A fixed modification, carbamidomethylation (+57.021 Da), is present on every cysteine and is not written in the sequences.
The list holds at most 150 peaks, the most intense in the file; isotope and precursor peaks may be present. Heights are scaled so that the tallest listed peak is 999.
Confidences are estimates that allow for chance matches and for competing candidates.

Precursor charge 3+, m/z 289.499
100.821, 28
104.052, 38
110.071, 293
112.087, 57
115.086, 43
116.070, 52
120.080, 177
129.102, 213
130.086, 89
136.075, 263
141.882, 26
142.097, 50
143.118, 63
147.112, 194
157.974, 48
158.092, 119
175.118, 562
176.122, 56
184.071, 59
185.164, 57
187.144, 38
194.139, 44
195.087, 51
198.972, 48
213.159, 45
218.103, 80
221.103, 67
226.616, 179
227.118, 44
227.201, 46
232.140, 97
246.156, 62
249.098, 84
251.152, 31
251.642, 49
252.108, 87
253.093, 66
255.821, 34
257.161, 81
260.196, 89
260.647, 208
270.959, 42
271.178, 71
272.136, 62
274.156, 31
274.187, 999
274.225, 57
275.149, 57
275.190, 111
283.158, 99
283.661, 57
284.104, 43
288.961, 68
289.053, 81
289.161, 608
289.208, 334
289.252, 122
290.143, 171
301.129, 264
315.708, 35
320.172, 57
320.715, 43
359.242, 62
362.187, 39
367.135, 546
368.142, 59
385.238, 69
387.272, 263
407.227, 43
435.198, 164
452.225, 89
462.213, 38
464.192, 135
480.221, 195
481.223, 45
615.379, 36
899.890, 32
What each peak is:
110.071: Imm-H
112.087: Imm-R-17
158.092: y1-17
175.118: y1
176.122: y1 isotope
184.071: b4(2+)
185.164: int. LV-28
194.139: y3(2+)
195.087: int. GH
213.159: int. LV
252.108: b3
253.093: int. HD
257.161: y2-17
274.187: y2
275.190: y2 isotope
367.135: b4
368.142: b4 isotope
387.272: y3
452.225: a5
462.213: b5-18
480.221: b5
481.223: b5 isotope
615.379: y5
Peptide call: GGHDILVR (prob. 99%)
Chemical formula: C37H63N13O11
Matched intensity: 43%
Bonds covered: 5 of 7

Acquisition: Sample source (organism): Cricetulus griseus. Recorded for this sample: strain: CHO-K1 (monoclonal antibody producing); material: cells; medium: SFM-II; treatment: temperature shift to 31 °C. Proteolysis was carried out with trypsin. Spectra from Orbitrap Eclipse, fragmentation method HCD.